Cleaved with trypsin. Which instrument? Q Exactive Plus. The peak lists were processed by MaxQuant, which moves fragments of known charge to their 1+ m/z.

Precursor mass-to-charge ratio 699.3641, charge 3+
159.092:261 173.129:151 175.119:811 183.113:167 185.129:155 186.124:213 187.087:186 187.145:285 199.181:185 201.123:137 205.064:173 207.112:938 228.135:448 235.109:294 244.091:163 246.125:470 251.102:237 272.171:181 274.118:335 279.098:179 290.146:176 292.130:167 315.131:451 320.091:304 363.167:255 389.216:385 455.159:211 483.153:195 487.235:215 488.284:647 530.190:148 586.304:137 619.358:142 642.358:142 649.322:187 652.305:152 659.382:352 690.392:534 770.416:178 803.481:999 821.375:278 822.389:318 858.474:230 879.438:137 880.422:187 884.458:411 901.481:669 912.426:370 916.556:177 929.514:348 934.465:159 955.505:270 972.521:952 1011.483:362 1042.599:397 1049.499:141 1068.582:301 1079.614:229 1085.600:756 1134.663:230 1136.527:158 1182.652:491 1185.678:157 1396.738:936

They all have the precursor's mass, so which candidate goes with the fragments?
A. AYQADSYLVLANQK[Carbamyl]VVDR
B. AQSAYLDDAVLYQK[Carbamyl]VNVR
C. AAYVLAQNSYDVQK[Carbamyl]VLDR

A, peptide AYQADSYLVLANQK[Carbamyl]VVDR.

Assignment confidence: 90%
Peak labels: {"y1": 175.12, "internal-LA": 185.13, "a2": 207.11, "b2": 235.11, "internal-SY": 251.10, "y2": 290.15, "internal-YQ": 292.13, "internal-QAD": 315.13, "b3": 363.17, "y3": 389.22, "y4": 488.28, "y5-NH3": 642.36, "y5": 659.38, "y6-NH3": 770.42, "y15-H2O²⁺": 858.47, "y7-NH3": 884.46, "y7": 901.48, "b8": 912.43, "y8-NH3": 955.51, "y8": 972.52, "b9": 1011.48, "y9-NH3": 1068.58, "y9": 1085.60}